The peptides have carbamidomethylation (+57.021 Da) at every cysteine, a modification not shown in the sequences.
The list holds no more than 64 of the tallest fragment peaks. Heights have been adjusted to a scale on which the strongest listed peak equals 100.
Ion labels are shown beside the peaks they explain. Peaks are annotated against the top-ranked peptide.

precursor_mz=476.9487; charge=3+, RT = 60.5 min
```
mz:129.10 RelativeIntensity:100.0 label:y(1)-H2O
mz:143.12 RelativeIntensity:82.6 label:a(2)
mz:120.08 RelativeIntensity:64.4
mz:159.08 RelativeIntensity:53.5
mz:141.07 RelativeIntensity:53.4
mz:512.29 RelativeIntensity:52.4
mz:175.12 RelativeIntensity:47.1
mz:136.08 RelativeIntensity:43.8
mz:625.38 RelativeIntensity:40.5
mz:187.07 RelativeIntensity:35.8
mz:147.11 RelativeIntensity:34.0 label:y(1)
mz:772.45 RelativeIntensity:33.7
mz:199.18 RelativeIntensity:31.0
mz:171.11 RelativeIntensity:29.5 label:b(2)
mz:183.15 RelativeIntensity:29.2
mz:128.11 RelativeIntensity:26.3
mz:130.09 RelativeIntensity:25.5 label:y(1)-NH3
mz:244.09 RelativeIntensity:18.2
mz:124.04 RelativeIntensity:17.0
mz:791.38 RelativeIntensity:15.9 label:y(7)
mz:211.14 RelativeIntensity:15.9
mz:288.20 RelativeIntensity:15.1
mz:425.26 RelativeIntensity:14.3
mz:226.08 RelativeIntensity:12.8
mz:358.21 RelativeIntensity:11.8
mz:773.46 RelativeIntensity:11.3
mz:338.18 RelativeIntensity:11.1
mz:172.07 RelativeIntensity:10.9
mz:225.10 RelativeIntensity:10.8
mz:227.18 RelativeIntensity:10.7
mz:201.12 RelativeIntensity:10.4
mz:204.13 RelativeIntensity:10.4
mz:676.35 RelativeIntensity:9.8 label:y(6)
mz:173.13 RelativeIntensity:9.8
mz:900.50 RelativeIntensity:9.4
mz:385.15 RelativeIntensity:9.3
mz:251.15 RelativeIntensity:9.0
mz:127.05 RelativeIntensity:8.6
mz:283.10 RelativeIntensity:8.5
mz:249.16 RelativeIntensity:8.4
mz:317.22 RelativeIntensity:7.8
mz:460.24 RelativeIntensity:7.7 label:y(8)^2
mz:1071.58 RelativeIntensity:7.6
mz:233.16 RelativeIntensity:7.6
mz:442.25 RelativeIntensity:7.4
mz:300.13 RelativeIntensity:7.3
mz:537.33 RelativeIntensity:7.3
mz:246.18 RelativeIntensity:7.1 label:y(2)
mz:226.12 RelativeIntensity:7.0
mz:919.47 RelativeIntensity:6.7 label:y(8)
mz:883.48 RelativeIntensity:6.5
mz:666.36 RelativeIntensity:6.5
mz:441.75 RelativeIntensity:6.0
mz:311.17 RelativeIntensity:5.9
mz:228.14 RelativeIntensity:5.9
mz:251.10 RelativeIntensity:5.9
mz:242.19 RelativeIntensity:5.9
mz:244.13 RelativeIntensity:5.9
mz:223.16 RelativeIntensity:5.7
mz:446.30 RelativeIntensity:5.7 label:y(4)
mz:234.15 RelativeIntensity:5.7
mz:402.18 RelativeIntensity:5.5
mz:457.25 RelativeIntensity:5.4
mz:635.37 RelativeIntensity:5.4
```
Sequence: AVIILKDDDSLVK
How sure: 99%
Alternative assignments: none
Chemical formula: C64H113N15O21; Precursor mass error: +0.5 ppm; Backbone bonds with an ion: 7 of 12; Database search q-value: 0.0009; From protein: Large ribosomal subunit protein uL4 (rplD, P61070); Protein positions: 151-163; Measured neutral mass: 1427.824 Da; Stretches of unproven order: A1-V2, S10-L11

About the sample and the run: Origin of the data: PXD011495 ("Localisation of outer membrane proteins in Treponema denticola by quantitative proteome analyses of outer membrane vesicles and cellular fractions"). Taxon: Treponema denticola ATCC 35405. Sample details: strain: ATCC 35405. The protease here was trypsin. Fragmentation by HCD; spectra measured on Q Exactive.